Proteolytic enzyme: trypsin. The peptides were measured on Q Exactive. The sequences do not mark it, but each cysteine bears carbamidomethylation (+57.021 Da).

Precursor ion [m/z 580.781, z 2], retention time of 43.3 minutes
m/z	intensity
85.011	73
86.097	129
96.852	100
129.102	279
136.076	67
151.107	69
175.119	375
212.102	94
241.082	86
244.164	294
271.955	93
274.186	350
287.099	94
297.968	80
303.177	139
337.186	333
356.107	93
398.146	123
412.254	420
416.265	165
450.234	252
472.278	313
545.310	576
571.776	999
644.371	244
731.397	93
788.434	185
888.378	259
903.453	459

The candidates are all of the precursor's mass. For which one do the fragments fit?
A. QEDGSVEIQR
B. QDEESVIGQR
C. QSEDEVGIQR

QEDGSVEIQR, listed as A. Per candidate, the matched b and y ions number 8 for A, 3 for B and 3 for C.

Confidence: secure
Interpreted peaks: {"y1": 175.119, "y2": 303.177, "y3": 416.265, "y4": 545.310, "y5": 644.371, "y6": 731.397, "y7": 788.434, "y8": 903.453, "b2-NH3": 241.082, "b3-NH3": 356.107, "p-H2O 2+": 571.776, "L/I immonium": 86.097}